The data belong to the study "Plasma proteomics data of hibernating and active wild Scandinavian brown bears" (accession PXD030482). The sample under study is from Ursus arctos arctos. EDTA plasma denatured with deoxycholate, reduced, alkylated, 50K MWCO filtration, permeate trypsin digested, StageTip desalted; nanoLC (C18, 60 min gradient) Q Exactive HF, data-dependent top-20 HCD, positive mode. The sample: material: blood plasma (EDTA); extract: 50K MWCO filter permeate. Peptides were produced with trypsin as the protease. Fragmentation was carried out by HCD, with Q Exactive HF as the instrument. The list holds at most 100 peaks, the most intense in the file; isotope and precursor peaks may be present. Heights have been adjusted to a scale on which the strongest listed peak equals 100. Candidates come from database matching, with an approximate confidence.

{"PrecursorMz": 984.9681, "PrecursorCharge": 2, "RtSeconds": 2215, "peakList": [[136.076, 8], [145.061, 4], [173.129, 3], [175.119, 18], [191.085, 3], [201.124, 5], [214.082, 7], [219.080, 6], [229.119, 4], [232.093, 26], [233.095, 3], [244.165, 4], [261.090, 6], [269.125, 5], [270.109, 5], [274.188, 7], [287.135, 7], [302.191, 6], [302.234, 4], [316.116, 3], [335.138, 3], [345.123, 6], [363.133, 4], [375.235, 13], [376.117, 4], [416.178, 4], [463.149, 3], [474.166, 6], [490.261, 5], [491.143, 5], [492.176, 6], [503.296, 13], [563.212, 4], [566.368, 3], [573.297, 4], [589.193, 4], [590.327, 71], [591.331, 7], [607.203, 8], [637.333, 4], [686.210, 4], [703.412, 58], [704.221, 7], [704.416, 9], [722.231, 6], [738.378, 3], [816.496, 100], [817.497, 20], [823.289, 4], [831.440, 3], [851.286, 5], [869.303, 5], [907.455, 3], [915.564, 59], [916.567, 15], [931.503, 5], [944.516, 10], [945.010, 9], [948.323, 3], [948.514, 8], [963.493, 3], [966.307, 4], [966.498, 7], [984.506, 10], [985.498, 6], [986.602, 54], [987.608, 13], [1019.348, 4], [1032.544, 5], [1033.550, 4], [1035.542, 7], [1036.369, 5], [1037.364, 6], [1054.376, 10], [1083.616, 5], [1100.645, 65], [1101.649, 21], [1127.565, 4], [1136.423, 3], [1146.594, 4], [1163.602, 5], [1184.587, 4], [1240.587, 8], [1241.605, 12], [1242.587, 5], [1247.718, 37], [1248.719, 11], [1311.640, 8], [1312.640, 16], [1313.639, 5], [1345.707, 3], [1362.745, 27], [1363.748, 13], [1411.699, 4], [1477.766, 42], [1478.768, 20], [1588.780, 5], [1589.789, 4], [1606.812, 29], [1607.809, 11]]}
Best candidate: SGSMEDDFNAVLLSQTVR
Confidence in the match: 0.99
Mods: none; Chemical formula: C82H133N23O31S; Error: -2.1 ppm; Share of listed intensity explained: 78%; Backbone bonds with an ion: 16 of 17
Annotation: 145.061 b2; 173.129 int. LS-CO; 175.119 y1; 191.085 int. SM-CO; 201.124 int. LS; 214.082 b3-H2O; 219.080 int. SM; 232.093 b3; 233.095 int. ME-CO; 261.090 int. ME; 274.188 y2; 335.138 a4; 345.123 b4-H2O; 363.133 b4; 375.235 y3; 376.117 int. MED; 463.149 int. SMED; 474.166 b5-H2O; 491.143 int. MEDD; 492.176 b5; 503.296 y4; 573.297 y5-NH3; 589.193 b6-H2O; 590.327 y5; 591.331 y5 isotope; 607.203 b6; 703.412 y6; 704.221 b7-H2O; 704.416 y6 isotope; 722.231 b7; 816.496 y7; 817.497 y7 isotope; 851.286 b8-H2O; 869.303 b8; 915.564 y8; 916.567 y8 isotope; 986.602 y9; 987.608 y9 isotope; 1036.369 b10-H2O; 1037.364 b10-H2O isotope; 1054.376 b10; 1083.616 y10-NH3; 1100.645 y10; 1101.649 y10 isotope; 1136.423 b11-NH3; 1247.718 y11; 1248.719 y11 isotope; 1345.707 y12-NH3; 1362.745 y12; 1363.748 y12 isotope; 1477.766 y13; 1478.768 y13 isotope; 1606.812 y14; 1607.809 y14 isotope